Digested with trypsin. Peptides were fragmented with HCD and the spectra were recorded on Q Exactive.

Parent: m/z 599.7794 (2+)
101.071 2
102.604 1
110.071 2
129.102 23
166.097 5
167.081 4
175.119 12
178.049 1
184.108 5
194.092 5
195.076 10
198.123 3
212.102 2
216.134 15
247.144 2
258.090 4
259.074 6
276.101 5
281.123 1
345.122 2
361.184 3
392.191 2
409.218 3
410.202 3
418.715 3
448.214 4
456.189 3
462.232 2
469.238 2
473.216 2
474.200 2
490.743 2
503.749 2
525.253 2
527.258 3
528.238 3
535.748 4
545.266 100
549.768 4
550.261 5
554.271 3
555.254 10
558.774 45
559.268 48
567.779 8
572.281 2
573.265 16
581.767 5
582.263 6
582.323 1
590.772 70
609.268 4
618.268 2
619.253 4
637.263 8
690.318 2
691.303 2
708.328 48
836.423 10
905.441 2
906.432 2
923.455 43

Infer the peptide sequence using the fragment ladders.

Precursor at m/z 599.7794 and 2+, hence neutral mass 1197.544 Da.

Take water plus a proton (19.018) as the start and read the y series from the C-terminus:
y1 175.119: +156.101 = R
y(n) 361.184: +186.065 = perhaps W, or A + D, or E + G (order unknown)
y(n) 448.214: +87.030 = S
y(n) 545.266: +97.052 = P
y(n) 708.328: +163.062 = Y
y(n) 836.423: +128.095 = K
y(n) 923.455: +87.032 = S
How far from the last y ion to MH+? 275.10 = perhaps M(+15.99) + Q (order unknown)

That gives [275.10 Da]SKYPS[186.065 Da]R; these steps do not settle the rest.

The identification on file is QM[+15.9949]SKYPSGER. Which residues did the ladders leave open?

275.10 Da is QM[+15.9949], whose residues add up to 275.094.
186.065 Da is GE, whose residues add up to 186.064.
Total: 1197.545 Da calculated, 1197.544 Da from the precursor.

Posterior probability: 0.99
Fragment assignments: {"545.266": "y5", "590.772": "p-H2O++", "708.328": "y6", "923.455": "y8", "216.134": "int(SK)", "175.119": "y1", "836.423": "y7", "567.779": "p-CH4SO++", "637.263": "b5-NH3", "259.074": "b2-NH3", "276.101": "b2", "535.748": "y9++", "448.214": "y4", "258.090": "b2-H2O", "410.202": "y7-NH3++", "418.715": "y7++", "361.184": "y3", "198.123": "int(SK-H2O)", "527.258": "y5-H2O", "528.238": "y5-NH3", "212.102": "b2-CH4SO", "462.232": "y8++", "473.216": "b4-H2O", "474.200": "b4-NH3", "503.749": "y9-CH4SO++", "101.071": "a1", "345.122": "b3-H2O", "691.303": "y6-NH3", "906.432": "y8-NH3", "905.441": "y8-H2O", "690.318": "y6-H2O"}